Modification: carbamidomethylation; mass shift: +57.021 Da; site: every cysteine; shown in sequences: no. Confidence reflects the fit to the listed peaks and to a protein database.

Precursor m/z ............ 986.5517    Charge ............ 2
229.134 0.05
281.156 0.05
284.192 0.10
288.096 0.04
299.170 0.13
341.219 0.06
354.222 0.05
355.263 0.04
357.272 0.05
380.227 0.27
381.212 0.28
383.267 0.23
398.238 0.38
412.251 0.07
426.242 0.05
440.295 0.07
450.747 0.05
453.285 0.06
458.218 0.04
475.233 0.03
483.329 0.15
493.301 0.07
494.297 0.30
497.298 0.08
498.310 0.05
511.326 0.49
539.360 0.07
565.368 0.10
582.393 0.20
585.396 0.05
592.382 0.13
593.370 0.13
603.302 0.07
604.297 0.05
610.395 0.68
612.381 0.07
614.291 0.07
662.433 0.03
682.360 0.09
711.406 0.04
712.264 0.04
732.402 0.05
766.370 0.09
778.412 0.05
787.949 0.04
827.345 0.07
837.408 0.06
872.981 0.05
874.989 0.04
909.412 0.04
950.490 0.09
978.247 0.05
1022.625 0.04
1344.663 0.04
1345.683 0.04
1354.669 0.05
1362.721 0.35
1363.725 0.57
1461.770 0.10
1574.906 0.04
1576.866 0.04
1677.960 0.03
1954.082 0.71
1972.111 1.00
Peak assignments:
| m/z | ion |
|---|---|
| 281.156 | b3-18 |
| 299.170 | b3 |
| 380.227 | b4-18 |
| 381.212 | b4-17 |
| 383.267 | int. VAVL |
| 398.238 | b4 |
| 458.218 | y3-17 |
| 475.233 | y3 |
| 483.329 | a5 |
| 494.297 | b5-17 |
| 511.326 | b5 |
| 592.382 | b6-18 |
| 593.370 | b6-17 |
| 603.302 | y4 |
| 610.395 | b6 |
| 766.370 | y5 |
| 787.949 | y13^2 |
| 837.408 | y6 |
| 872.981 | y15^2 |
| 950.490 | y7 |
| 1022.625 | b10 |
| 1345.683 | y11-17 |
| 1362.721 | y11 |
| 1363.725 | y11 M+1 |
| 1461.770 | y12 |
| 1972.111 | precursor |
Top candidate: QVAVLVPTTILAYQHYR 0.99
Calculated mass: 1971.0942 Da | Error: -2.7 ppm | Explained intensity: 67% | Cleavages seen: 10 of 16 | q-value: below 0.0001 | Protein: Transcription-repair-coupling factor (mfd, A0A1J7CSH5) | Location: 612-628 | Taxon: Flavobacterium johnsoniae | Precursor neutral mass: 1971.089 Da | Residues whose order the peaks leave open: Q1-V2, P7-I10, H15-R17

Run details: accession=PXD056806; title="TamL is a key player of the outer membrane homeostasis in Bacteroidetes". The sample is from Flavobacterium johnsoniae. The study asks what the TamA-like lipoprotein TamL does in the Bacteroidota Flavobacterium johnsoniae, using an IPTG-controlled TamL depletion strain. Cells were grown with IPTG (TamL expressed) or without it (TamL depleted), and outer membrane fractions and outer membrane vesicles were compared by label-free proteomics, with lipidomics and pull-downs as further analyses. Digestion was done with trypsin. Recorded on timsTOF Pro.